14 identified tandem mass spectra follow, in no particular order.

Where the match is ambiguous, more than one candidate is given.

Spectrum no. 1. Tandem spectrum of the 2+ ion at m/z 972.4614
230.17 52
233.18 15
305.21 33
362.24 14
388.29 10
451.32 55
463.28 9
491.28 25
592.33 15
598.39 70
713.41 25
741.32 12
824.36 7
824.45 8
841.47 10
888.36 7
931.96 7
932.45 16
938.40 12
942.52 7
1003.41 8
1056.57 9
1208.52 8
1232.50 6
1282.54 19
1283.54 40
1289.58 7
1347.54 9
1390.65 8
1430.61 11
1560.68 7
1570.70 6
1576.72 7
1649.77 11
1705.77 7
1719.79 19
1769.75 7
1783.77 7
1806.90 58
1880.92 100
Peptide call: [+304.2071]-GETC[+45.9877]M[+15.9949]NTQDFK[+304.2071] (probable, 90%)
Assignments:
- y1, 451.32
- y2, 598.39
- y3, 713.41
- y4, 841.47
- y5, 942.52
- y6, 1056.57
- b1, 362.24
- b2, 491.28
- b3, 592.33
- b4, 741.32
- b5, 888.36
- y4-NH3, 824.45
- b5-CH4SO, 824.36
- b6-CH4SO, 938.40
- b9-CH4SO, 1282.54
- a2, 463.28
- whole tag, 305.21

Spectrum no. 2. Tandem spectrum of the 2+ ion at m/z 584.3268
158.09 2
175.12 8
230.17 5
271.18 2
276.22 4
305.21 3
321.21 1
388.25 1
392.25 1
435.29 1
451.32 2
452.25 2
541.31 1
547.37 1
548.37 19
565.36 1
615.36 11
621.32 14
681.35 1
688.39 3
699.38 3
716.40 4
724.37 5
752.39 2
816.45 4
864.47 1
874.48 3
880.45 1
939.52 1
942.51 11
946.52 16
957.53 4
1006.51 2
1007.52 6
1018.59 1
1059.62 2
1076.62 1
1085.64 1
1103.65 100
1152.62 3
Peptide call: (+304.21)-M(+15.99)TQAQLR (probable, 90%)
Modifications: a TMTpro tag on the N-terminus and oxidation on M1
Bond coverage: 6 of 6
Assignments:
- y1, 175.12
- y5, 615.36
- y6, 716.40
- b1, 452.25
- b3, 681.35
- b4, 752.39
- b5, 880.45
- y1-NH3, 158.09
- y2-NH3, 271.18
- y6-NH3, 699.38
- b4-CH4SO, 688.39
- b5-CH4SO, 816.45
- whole tag, 305.21

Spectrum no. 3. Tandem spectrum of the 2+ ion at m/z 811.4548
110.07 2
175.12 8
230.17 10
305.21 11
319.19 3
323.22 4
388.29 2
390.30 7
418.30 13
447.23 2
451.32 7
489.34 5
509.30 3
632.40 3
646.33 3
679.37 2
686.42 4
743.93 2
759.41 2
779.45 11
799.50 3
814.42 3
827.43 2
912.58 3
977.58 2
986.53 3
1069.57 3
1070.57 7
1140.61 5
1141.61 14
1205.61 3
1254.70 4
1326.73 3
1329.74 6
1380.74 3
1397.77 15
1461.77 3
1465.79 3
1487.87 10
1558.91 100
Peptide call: (+304.21)-LAM(+15.99)NILAQNASR (probable, 90%)
Modifications: a TMTpro tag on the N-terminus and oxidation on M3
Bond coverage: 7 of 11
Assignments:
- y1, 175.12
- y4, 447.23
- y6, 646.33
- y7, 759.41
- y9, 986.53
- b1, 418.30
- b2, 489.34
- y10-CH4SO, 1069.57
- y11-CH4SO, 1140.61
- b4-CH4SO, 686.42
- b5-CH4SO, 799.50
- b6-CH4SO, 912.58
- a1, 390.30
- prec-CH4SO(2+), 779.45
- whole tag, 305.21

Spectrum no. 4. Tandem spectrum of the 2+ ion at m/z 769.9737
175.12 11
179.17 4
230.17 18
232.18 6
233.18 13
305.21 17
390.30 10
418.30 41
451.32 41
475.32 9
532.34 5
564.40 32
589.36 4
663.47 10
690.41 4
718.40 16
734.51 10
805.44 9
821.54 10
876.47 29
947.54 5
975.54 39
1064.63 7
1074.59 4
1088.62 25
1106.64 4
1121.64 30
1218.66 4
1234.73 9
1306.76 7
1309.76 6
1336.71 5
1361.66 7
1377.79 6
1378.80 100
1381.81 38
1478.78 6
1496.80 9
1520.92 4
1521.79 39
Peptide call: (+304.21)-LGGGESAVLK(+304.21) (secure, 99%)
Modifications: a TMTpro tag on the N-terminus and a TMTpro tag on K10
Bond coverage: 9 of 9
Assignments:
- y1, 451.32
- y2, 564.40
- y3, 663.47
- y4, 734.51
- y5, 821.54
- y8, 1064.63
- y9, 1121.64
- b1, 418.30
- b2, 475.32
- b3, 532.34
- b4, 589.36
- b5, 718.40
- b6, 805.44
- b7, 876.47
- b8, 975.54
- b9, 1088.62
- a1, 390.30
- a5, 690.41
- a8, 947.54
- whole tag, 305.21

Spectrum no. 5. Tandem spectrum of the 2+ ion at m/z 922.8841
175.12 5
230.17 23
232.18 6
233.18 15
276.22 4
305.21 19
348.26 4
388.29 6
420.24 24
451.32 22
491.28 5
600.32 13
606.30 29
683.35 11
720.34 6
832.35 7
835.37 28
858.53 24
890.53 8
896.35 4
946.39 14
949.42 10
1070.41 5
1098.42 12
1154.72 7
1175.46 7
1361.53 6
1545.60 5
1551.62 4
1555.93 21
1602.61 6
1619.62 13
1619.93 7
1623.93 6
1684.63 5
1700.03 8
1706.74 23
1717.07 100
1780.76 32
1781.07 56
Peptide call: [+304.2071]-DADNDNC[+45.9877]M[+15.9949]C[+45.9877]K[+304.2071] (probable, 90%)
Assignments:
- y1, 451.32
- y2, 600.32
- y4, 896.35
- b1, 420.24
- b2, 491.28
- b3, 606.30
- b4, 720.34
- b5, 835.37
- b6, 949.42
- b7, 1098.42
- y3-CH4SO, 683.35
- y4-CH4SO, 832.35
- y5-CH4SO, 946.39
- y7-CH4SO, 1175.46
- y9-CH4SO, 1361.53
- a7, 1070.41
- whole tag, 305.21

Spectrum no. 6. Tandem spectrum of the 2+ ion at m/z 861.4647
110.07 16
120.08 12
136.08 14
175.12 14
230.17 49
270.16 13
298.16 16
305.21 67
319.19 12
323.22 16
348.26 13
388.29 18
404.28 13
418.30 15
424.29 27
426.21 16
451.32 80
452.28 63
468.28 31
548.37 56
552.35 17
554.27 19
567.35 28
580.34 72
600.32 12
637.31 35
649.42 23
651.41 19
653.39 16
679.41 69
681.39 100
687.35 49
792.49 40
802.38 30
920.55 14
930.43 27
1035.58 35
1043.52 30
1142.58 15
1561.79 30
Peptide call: [+304.2071]-FQVLQDSC[+45.9877]K[+304.2071] (probable, 90%)
Assignments:
- y1, 451.32
- y2, 600.32
- y3, 687.35
- y4, 802.38
- y5, 930.43
- y6, 1043.52
- y7, 1142.58
- b1, 452.28
- b2, 580.34
- b3, 679.41
- b4, 792.49
- b5, 920.55
- b6, 1035.58
- a1, 424.29
- a2, 552.35
- a3, 651.41
- immonium F, 120.08
- whole tag, 305.21

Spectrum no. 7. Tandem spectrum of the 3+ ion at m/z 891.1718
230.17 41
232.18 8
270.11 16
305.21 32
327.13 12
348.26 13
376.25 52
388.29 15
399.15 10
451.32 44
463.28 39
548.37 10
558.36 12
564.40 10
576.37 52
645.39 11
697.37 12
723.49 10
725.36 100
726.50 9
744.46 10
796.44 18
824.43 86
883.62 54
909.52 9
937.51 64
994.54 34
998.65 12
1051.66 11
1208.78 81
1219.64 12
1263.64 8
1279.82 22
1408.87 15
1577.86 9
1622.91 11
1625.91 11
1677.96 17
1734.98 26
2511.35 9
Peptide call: [+304.2071]-ASLC[+45.9877]VLGPGDEAPLDK[+304.2071]K[+304.2071] (probable, 90%)
Assignments:
- y1, 451.32
- y2, 883.62
- y3, 998.65
- y5, 1208.78
- y6, 1279.82
- y7, 1408.87
- y10, 1677.96
- y11, 1734.98
- b1, 376.25
- b2, 463.28
- b3, 576.37
- b4, 725.36
- b5, 824.43
- b6, 937.51
- b7, 994.54
- b10, 1263.64
- b3-H2O, 558.36
- a1, 348.26
- a3, 548.37
- a4, 697.37
- a5, 796.44
- a6, 909.52
- internal-PGD, 270.11
- internal-GPGD, 327.13
- internal-PGDE, 399.15
- whole tag, 305.21

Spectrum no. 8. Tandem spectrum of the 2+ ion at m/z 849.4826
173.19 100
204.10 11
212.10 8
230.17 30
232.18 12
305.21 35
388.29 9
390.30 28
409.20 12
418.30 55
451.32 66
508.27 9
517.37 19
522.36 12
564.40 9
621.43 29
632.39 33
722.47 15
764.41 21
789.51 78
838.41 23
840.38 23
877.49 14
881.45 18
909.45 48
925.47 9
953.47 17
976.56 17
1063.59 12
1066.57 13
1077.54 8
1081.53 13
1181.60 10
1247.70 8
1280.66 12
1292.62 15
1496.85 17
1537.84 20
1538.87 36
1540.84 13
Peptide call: [+304.2071]-IVDC[+45.9877]GAPAGLK[+304.2071] (probable, 90%)
Assignments:
- y1, 451.32
- y2, 564.40
- y3, 621.43
- y5, 789.51
- y8, 1066.57
- y9, 1181.60
- y10, 1280.66
- b1, 418.30
- b2, 517.37
- b3, 632.39
- b5, 838.41
- b6, 909.45
- b8, 1077.54
- a1, 390.30
- a6, 881.45
- whole tag, 305.21

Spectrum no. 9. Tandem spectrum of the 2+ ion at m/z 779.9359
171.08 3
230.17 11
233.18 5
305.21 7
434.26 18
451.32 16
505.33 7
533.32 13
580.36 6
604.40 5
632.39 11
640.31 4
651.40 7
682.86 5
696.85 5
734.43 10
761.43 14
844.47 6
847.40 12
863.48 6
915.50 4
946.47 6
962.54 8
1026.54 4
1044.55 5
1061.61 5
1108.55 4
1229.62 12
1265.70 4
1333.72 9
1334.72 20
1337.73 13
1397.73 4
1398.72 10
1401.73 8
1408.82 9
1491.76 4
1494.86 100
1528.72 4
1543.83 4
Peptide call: (+304.21)-EVVEM(+15.99)AEK(+304.21) (secure, 99%)
Modifications: a TMTpro tag on the N-terminus, oxidation on M5 and a TMTpro tag on K8
Bond coverage: 7 of 7
Assignments:
- y1, 451.32
- y2, 580.36
- y3, 651.40
- y6, 1026.54
- b1, 434.26
- b2, 533.32
- b3, 632.39
- b4, 761.43
- b7, 1108.55
- y4-CH4SO, 734.43
- y5-CH4SO, 863.48
- y6-CH4SO, 962.54
- y7-CH4SO, 1061.61
- b5-CH4SO, 844.47
- b6-CH4SO, 915.50
- b7-CH4SO, 1044.55
- a2, 505.33
- a3, 604.40
- whole tag, 305.21

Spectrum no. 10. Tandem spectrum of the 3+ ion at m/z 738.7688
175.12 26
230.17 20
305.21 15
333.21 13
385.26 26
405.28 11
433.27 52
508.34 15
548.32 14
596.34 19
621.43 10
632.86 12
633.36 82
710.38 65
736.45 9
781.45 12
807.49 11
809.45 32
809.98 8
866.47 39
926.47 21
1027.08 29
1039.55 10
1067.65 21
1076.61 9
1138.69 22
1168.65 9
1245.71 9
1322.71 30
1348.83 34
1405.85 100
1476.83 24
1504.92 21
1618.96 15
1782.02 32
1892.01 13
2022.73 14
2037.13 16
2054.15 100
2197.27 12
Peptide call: (+304.21)-QYNVGPLASK(+304.21)YPLR (secure, 99%)
Modifications: a TMTpro tag on the N-terminus and a TMTpro tag on K10
Bond coverage: 10 of 13
Assignments:
- y1, 175.12
- y3, 385.26
- y4, 548.32
- y6, 1067.65
- y7, 1138.69
- y9, 1348.83
- y10, 1405.85
- y11, 1504.92
- y12, 1618.96
- y12(2+), 809.98
- y13, 1782.02
- b1, 433.27
- b2, 596.34
- b3, 710.38
- b4, 809.45
- b5, 866.47
- b7, 1076.61
- a1, 405.28
- a4, 781.45
- whole tag, 305.21

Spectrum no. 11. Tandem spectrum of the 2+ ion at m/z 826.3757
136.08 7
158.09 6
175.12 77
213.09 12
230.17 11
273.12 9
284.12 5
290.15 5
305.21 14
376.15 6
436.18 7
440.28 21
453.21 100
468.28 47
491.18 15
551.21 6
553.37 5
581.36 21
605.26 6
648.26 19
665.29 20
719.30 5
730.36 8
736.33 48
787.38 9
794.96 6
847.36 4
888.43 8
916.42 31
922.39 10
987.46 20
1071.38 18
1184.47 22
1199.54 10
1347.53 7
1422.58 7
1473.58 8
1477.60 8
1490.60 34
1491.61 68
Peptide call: [+304.2071]-YIC[+45.9877]GEAPDYDR (probable, 90%)
Assignments:
- y1, 175.12
- y2, 290.15
- y3, 453.21
- y5, 665.29
- y6, 736.33
- y8, 922.39
- y9, 1071.38
- y10, 1184.47
- b1, 468.28
- b2, 581.36
- b3, 730.36
- b4, 787.38
- b5, 916.42
- b6, 987.46
- b8, 1199.54
- y1-NH3, 158.09
- y2-NH3, 273.12
- y3-NH3, 436.18
- y4-NH3, 551.21
- y5-NH3, 648.26
- y6-NH3, 719.30
- y7-H2O, 847.36
- a1, 440.28
- a2, 553.37
- a5, 888.43
- internal-PD, 213.09
- internal-APD, 284.12
- internal-PDY, 376.15
- internal-PDYD, 491.18
- immonium Y, 136.08
- whole tag, 305.21

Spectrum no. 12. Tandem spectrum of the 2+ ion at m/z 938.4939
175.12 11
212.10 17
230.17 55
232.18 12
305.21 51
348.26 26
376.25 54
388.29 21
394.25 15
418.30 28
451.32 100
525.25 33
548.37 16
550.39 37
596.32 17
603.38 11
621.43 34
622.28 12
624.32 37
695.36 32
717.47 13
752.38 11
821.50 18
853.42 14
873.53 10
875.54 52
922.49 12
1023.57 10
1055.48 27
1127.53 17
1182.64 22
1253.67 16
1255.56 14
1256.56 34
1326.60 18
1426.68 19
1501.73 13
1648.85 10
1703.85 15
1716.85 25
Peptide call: [+304.2071]-AC[+45.9877]VAGTSDAEAVK[+304.2071] (probable, 90%)
Assignments:
- y1, 451.32
- y2, 550.39
- y3, 621.43
- y5, 821.50
- y7, 1023.57
- b1, 376.25
- b2, 525.25
- b3, 624.32
- b4, 695.36
- b5, 752.38
- b6, 853.42
- b8, 1055.48
- b10, 1255.56
- b11, 1326.60
- a1, 348.26
- a3, 596.32
- whole tag, 305.21

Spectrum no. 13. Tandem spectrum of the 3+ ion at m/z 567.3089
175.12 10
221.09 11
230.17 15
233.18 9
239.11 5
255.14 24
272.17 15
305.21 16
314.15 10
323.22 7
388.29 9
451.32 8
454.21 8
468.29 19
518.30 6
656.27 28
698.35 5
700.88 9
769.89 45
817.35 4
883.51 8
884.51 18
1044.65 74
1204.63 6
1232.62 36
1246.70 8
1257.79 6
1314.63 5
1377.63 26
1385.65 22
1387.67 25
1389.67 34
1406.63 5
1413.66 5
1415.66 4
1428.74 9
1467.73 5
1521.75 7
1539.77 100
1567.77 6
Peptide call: [+304.2071]-C[+45.9877]SDGSK[+304.2071]PVPR (probable, 90%)
Assignments:
- y1, 175.12
- y2, 272.17
- y4, 468.29
- y7, 1044.65
- y9, 1246.70
- b1, 454.21
- b3, 656.27
- b6, 1232.62
- b8, 1428.74
- y2-NH3, 255.14
- a6, 1204.63
- whole tag, 305.21

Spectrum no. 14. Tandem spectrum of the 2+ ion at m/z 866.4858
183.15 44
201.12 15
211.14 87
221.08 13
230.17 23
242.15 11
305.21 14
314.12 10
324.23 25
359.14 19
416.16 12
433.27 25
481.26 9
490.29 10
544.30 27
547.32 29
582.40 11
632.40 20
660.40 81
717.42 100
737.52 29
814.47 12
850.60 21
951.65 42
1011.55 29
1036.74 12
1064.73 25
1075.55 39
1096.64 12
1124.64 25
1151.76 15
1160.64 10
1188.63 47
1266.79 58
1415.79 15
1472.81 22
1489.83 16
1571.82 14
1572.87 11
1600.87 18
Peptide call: [+304.2071]-K[+304.2071]ITISDC[+45.9877]GQL (probable, 90%)
Assignments:
- b1, 737.52
- b2, 850.60
- b3, 951.65
- b4, 1064.73
- b5, 1151.76
- b6, 1266.79
- b7, 1415.79
- b8, 1472.81
- b9, 1600.87
- y2-H2O, 242.15
- a4, 1036.74
- a9, 1572.87
- whole tag, 305.21

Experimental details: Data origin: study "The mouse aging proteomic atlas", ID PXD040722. Biological source: Mus musculus. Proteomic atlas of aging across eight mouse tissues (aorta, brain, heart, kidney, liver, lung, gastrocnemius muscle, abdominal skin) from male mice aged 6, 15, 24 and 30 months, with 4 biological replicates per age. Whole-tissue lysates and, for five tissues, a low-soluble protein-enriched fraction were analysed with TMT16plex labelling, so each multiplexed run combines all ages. Enzyme: trypsin. Note that the instrument was Orbitrap Fusion Lumos.